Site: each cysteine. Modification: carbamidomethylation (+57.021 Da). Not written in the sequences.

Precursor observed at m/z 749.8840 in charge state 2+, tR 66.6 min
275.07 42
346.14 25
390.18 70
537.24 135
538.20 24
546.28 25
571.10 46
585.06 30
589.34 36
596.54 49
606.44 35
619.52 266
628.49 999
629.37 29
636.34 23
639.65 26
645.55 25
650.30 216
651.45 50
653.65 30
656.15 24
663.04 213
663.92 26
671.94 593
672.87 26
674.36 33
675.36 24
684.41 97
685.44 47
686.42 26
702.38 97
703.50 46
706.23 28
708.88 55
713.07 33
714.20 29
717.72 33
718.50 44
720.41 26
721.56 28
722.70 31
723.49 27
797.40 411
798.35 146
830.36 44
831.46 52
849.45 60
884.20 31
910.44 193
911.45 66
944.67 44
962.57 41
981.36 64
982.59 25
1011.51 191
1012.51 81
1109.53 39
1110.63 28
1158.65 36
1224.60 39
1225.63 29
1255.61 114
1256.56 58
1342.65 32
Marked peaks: y2 +QK = 275.07 | y3 +D = 390.18 | y4 +M(+15.99) = 537.24 | y5 +L = 650.30 | y6 +F = 797.40 | y7 +L = 910.44 | y8 +T = 1011.51 | y9 +F = 1158.65 | y10 +P = 1255.61 | y10(2+) = 628.49 | y11 +S = 1342.65 | y11(2+) = 671.94 | b6 = 589.34 | b7 +L = 702.38 | b8 +F = 849.45 | b9 +L = 962.57 | b10 +M(+15.99) = 1109.53 | b11 +D = 1224.60 | y10-18(2+) = 619.52 | y11-18(2+) = 663.04 | b7-18 = 684.41 | b8-18 = 831.46 | a7 = 674.36 | y4 M+1 = 538.20 | y5 M+1 = 651.45 | b7-18 M+1 = 685.44 | b7 M+1 = 703.50 | y6 M+1 = 798.35 | y7 M+1 = 911.45 | y8 M+1 = 1012.51 | b10 M+1 = 1110.63 | b11 M+1 = 1225.63 | y10 M+1 = 1256.56
Assignment: GVSPFTLFLM(+15.99)DQK (secure)
Modified residues: oxidation on M10 | Mass error: -0.2 ppm | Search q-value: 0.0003 | Protein: Kinetoplast-associated protein (TCDM_03472, V5BT80) | Residues: 10-22

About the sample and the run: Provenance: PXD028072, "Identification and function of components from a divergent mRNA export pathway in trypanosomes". In terms of species, the sample is from Trypanosoma cruzi Dm28c. Recorded for this sample: strain: Dm28c; treatment: pull-down bait TcSub2. For digestion, trypsin was used. Instrument of acquisition: LTQ Orbitrap XL ETD. Fragment tolerance: 0.5 m/z.